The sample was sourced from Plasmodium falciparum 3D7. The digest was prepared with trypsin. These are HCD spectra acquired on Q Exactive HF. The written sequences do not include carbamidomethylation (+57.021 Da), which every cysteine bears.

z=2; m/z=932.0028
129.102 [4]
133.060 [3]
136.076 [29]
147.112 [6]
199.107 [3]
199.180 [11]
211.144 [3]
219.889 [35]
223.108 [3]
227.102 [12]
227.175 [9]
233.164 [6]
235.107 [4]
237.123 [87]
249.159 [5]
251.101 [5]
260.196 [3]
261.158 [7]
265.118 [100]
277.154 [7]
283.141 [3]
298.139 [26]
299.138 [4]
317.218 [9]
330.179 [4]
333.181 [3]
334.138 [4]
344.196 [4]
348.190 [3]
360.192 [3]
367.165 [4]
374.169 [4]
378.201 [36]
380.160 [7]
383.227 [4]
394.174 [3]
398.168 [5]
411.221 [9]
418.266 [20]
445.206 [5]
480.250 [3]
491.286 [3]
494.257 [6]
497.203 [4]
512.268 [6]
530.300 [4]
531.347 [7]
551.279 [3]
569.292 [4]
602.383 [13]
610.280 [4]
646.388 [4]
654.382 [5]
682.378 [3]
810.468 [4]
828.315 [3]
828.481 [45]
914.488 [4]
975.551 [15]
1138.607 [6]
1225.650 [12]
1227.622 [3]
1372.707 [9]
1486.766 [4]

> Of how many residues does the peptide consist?
Peptide length = 16 residues.

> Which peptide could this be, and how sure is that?
1. TYILFSYFPEALTGLK - confident

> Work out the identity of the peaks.
147.11 is y1+ | 260.20 is y2+ | 317.22 is y3+ | 418.27 is y4+ | 531.35 is y5+ | 602.38 is y6+ | 828.48 is y8+ | 975.55 is y9+ | 1138.61 is y10+ | 1225.65 is y11+ | 1372.71 is y12+ | 265.12 is b2+ | 378.20 is b3+ | 491.29 is b4+ | 129.10 is y1-H2O+ | 810.47 is y8-H2O+ | 360.19 is b3-H2O+ | 237.12 is a2+ | 199.11 is int(PE-CO) | 199.18 is int(IL-CO) | 223.11 is int(SY-CO) | 227.10 is int(PE) | 227.18 is int(IL) | 233.16 is int(LF-CO) | 235.11 is int(FS) | 249.16 is int(YI-CO) | 251.10 is int(SY) | 261.16 is int(LF) | 277.15 is int(YI) | 298.14 is int(PEA) | 330.18 is int(LFS-H2O) | 348.19 is int(LFS) | 374.17 is int(FPE) | 380.16 is int(FSY-H2O) | 398.17 is int(FSY) | 411.22 is int(PEAL) | 445.21 is int(FPEA) | 512.27 is int(PEALT) | 569.29 is int(PEALTG) | 136.08 is immonium Y

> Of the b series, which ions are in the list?
b2, b3 and b4.

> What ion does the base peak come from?
The peak at m/z 265.118 is b2+: the first 2 residues (TY), charge 1+.

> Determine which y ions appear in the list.
y1, y2, y3, y4, y5, y6, y8, y9, y10, y11 and y12.